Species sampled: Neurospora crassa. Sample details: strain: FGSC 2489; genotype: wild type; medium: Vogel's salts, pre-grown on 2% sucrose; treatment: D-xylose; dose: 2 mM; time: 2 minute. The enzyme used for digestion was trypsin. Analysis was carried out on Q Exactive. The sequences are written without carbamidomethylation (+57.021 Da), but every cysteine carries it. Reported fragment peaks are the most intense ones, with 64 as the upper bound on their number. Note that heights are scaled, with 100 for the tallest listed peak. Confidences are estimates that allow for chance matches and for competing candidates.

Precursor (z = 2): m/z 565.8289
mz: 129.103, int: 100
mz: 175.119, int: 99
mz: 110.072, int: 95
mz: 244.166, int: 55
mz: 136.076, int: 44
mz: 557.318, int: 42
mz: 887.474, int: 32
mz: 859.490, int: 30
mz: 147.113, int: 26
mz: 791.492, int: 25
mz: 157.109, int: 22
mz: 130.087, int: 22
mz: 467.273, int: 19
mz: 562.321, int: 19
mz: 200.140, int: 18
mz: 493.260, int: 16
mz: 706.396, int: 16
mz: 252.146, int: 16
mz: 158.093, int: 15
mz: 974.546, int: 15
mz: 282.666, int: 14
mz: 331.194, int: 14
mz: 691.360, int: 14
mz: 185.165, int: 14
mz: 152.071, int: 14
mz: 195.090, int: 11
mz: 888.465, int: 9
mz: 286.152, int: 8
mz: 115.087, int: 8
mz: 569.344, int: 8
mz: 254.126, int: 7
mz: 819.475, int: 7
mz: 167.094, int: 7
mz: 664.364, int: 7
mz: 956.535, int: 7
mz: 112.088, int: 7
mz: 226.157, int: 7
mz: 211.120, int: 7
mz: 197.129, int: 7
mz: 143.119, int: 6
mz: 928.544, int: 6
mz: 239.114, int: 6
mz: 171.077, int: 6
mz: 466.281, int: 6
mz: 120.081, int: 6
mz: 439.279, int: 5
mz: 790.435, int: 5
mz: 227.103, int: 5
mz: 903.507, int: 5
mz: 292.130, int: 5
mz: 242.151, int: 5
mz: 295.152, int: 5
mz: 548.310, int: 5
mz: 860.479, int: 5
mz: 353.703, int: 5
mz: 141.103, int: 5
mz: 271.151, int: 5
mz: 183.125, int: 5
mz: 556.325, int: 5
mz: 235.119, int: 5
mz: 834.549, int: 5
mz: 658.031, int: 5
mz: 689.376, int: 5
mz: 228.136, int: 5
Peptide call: RALVEHIHR (almost certain, 99%)
Modified residues: none
Formula: C49H83N19O12
Precursor error: -3.2 ppm
Bond coverage: 8 of 8
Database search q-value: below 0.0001
Protein match: Ribosomal protein L19 (NCU05804, Q7S5N9)
Taxon: Neurospora crassa
Order not shown by the fragments: none
Ions assigned:
y1 175.119
y4 562.321
y5 691.360
y6 790.435
y7 903.507
y8 974.546
b5 569.344
b6 706.396
b6^2 353.703
b7 819.475
b8 956.535
y1-H2O 157.109
y1-NH3 158.093
y2-NH3 295.152
b2-NH3 211.120
b6-NH3 689.376
a8 928.544
prec-NH3^2 557.318
imm(H) 110.072
imm(R-NH3) 112.088